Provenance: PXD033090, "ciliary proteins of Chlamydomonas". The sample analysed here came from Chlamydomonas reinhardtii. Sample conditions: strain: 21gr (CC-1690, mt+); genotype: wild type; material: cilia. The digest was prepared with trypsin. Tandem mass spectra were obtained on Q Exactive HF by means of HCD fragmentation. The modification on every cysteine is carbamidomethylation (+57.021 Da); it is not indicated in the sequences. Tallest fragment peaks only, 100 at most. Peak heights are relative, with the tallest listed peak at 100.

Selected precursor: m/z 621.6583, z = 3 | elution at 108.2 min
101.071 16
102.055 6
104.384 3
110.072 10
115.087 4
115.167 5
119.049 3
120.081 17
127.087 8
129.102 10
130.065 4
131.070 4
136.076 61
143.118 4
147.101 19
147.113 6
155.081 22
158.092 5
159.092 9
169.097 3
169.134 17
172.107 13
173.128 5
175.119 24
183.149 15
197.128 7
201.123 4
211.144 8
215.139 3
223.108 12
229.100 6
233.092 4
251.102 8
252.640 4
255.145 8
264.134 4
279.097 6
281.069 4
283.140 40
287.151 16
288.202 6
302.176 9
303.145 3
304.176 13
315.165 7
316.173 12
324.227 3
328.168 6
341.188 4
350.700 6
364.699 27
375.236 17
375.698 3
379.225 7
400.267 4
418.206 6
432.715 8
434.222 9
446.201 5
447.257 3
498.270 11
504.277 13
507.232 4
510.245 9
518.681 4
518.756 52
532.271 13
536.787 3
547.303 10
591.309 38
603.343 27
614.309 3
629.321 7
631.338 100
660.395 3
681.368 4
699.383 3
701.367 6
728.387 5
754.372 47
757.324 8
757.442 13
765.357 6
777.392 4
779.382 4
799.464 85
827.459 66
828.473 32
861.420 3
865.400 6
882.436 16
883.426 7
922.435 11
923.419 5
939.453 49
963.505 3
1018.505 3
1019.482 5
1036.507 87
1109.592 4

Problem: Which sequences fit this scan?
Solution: FRPMVPVPGQYSESLR, 99%

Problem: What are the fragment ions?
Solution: 101.071: imm Q | 102.055: imm E | 120.081: imm F | 127.087: internal-PG-CO | 136.076: imm Y | 155.081: internal-PG | 158.092: y1-NH3 | 169.134: internal-VP-CO | 173.128: internal-SL-CO | 175.119: y1 | 197.128: internal-VP | 201.123: internal-SL | 223.108: internal-YS-CO | 229.100: internal-PM | 233.092: internal-YS-H2O | 251.102: internal-YS | 252.640: y4^2 | 283.140: internal-PGQ | 287.151: b2-NH3 | 288.202: y2 | 304.176: b2 | 316.173: b5^2 | 328.168: internal-PMV | 364.699: b6^2 | 375.236: y3 | 432.715: y7-H2O^2 | 446.201: internal-PGQY | 504.277: y4 | 510.245: y9-NH3^2 | 518.756: y9^2 | 532.271: b4 | 591.309: y5 | 603.343: a5 | 614.309: b5-NH3 | 631.338: b5 | 728.387: b6 | 754.372: y6 | 779.382: b14-H2O^2 | 799.464: a7 | 827.459: b7 | 865.400: y7-NH3 | 882.436: y7 | 939.453: y8 | 1019.482: y9-NH3 | 1036.507: y9 | 1109.592: b10